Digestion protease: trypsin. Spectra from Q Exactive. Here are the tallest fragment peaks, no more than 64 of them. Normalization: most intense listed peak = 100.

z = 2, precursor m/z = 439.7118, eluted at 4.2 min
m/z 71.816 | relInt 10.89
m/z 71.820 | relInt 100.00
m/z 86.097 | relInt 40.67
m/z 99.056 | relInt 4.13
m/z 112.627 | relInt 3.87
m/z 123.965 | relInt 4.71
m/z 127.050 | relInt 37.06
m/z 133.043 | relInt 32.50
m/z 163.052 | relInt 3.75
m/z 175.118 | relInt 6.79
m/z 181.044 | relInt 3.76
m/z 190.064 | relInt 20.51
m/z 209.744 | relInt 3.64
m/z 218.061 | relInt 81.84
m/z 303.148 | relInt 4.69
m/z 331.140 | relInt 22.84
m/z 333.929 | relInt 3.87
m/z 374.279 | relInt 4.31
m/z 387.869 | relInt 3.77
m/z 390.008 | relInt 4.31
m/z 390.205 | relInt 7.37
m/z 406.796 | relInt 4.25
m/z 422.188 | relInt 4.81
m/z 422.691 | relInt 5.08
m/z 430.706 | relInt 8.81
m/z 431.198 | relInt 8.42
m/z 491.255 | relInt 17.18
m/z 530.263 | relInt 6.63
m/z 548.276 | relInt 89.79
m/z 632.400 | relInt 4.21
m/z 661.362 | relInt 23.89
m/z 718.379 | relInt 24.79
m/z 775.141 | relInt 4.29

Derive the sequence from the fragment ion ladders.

Neutral mass 877.409 Da (precursor m/z 439.7118, 2+).

y fragments, read from the C-terminus, starting with one water and one proton (19.018):
y1 175.118: +156.100 = R
y3 390.205: +215.087 = perhaps N + T, or Q + S (order unknown)
y4 491.255: +101.050 = T
y5 548.276: +57.021 = G
y6 661.362: +113.086 = L/I
y7 718.379: +57.017 = G
Last y ion to whole peptide (MH+): 160.04 = C(+57.02)

From the N-terminus, the b series, with one proton (1.007) as its origin:
b2 218.061: +217.054 = perhaps C(+57.02) + G (order unknown)
b3 331.140: +113.079 = L/I

Reading, N- to C-terminus: C(cam)GLGT[215.087]R (unresolved stretches are given as masses). L stands for leucine or isoleucine, which have the same mass.

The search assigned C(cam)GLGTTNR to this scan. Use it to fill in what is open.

215.087: TN, 215.091 by calculation
Peptide mass: 877.408 Da (calculated).

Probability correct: 99%
Assignments:
86.097 → immonium L/I
133.043 → a1
175.118 → y1
190.064 → a2
218.061 → b2
303.148 → a3
331.140 → b3
390.205 → y3
430.706 → parent-H2O++
431.198 → parent-NH3++
491.255 → y4
530.263 → y5-H2O
548.276 → y5
661.362 → y6
718.379 → y7